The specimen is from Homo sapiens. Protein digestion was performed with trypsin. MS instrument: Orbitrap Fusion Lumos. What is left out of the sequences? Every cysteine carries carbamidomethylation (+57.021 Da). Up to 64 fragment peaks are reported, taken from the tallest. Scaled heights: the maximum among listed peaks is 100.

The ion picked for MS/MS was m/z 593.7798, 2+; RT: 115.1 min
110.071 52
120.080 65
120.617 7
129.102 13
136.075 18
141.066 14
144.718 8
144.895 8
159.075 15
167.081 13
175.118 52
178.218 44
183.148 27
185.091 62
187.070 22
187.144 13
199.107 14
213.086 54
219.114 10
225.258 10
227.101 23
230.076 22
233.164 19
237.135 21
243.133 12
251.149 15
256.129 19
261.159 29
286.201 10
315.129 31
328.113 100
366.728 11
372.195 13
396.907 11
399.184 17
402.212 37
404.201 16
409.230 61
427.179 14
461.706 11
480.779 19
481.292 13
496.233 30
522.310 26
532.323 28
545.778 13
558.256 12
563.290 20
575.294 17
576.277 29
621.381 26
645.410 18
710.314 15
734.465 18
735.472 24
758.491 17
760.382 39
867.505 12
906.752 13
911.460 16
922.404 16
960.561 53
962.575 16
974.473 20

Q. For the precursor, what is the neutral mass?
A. 1185.545 Da, which is the difference m/z − 1.00728 multiplied by 2.

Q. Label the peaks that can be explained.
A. 402.212 = y3 +HVF, 760.382 = y6 +NML, 974.473 = y8 +DV, 213.086 = b2 +DP, 328.113 = b3 +D, 427.179 = b4 +V, 922.404 = b8, 461.706 = b8++, 185.091 = a2, 399.184 = a4, 496.233 = internal NMLH, 110.071 = imm. H, 120.080 = imm. F

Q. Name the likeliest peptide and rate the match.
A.
* DPDVNMLHVF 0.95

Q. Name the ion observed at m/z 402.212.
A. The identity of the m/z 402.212 peak is y3: the last 3 residues (HVF), charge 1+.

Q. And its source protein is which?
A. Acyl-CoA 6-desaturase (FADS2, O95864), residues 230 to 239.